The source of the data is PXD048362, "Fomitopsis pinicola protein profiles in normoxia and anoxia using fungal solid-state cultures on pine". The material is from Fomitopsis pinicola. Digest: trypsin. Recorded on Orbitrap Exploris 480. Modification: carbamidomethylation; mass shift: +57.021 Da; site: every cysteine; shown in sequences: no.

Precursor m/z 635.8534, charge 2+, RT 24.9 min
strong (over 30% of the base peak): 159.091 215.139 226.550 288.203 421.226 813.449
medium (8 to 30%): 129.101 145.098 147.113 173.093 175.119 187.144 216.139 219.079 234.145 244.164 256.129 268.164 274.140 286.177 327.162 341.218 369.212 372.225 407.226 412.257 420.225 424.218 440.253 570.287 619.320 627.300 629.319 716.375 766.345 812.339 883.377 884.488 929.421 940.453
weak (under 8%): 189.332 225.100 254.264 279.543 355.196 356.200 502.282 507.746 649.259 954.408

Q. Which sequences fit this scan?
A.
1) TATLAPGSTVQPK	0.99

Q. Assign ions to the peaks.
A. y1-18 129.101; a2 145.098; y1 147.113; b2 173.093; y2 244.164; b3-18 256.129; internal ATL-18 268.164; b3 274.140; internal ATL 286.177; y3-17 355.196; b4-18 369.212; y3 372.225; y8^2+ 407.226; b5-18 440.253; internal PGSTVQ 570.287; y8 813.449; y9 884.488

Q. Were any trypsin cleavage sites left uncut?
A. None.